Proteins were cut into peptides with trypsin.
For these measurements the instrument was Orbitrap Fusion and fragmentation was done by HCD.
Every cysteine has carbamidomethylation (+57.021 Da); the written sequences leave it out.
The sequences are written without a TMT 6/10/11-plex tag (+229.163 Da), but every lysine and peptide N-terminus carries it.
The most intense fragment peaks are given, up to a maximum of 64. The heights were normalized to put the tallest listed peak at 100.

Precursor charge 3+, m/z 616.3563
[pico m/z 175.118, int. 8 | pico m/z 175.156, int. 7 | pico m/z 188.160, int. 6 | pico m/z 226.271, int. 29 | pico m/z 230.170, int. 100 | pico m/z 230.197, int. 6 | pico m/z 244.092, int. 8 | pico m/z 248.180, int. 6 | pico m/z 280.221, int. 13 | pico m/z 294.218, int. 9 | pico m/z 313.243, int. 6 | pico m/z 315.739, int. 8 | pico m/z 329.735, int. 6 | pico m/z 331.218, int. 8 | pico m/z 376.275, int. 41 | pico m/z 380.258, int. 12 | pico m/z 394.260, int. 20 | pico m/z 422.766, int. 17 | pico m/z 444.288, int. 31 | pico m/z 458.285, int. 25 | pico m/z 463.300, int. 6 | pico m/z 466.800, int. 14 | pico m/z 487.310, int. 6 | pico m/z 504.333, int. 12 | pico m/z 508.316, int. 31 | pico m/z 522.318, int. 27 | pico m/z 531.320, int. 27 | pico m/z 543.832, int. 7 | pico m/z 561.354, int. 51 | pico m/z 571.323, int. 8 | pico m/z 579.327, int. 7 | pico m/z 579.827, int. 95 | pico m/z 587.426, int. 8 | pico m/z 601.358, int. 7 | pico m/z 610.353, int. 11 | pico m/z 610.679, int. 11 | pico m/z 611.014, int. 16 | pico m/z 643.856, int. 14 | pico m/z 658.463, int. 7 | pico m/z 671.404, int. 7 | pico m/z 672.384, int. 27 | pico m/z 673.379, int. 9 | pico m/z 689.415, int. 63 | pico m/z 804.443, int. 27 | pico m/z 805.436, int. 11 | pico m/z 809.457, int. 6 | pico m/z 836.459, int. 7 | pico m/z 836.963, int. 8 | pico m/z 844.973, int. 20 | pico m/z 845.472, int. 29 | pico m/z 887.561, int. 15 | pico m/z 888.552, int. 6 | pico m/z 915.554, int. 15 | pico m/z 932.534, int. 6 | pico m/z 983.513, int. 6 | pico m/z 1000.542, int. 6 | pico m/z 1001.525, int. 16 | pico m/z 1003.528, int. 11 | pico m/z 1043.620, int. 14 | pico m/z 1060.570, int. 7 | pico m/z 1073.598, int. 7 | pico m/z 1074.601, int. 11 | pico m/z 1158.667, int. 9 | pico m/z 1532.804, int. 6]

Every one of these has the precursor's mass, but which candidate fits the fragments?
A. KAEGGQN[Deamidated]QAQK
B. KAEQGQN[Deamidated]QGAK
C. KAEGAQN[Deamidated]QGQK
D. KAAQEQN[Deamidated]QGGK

C
b and y ions with a match: 10 for A, 10 for B, 19 for C and 5 for D.

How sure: 99%
Fragment annotation:
whole tag: 230.17
int. QN[Deamidated]: 244.09
b1(2+): 294.22
b2(2+): 329.74
y1: 376.28
b3(2+): 394.26
b4(2+): 422.77
b5(2+): 458.29
y2-NH3: 487.31
y2: 504.33
b6(2+): 522.32
y3: 561.35
b7-NH3(2+): 571.32
b7(2+): 579.83
b1: 587.43
precursor-H2O(3+): 610.35
precursor-NH3(3+): 610.68
precursor-NH3(3+) 13C: 611.01
b8(2+): 643.86
b2: 658.46
y4-H2O: 671.40
y4-NH3: 672.38
y4: 689.42
y5: 804.44
b5: 915.55
y7: 1003.53
b6: 1043.62
y8: 1060.57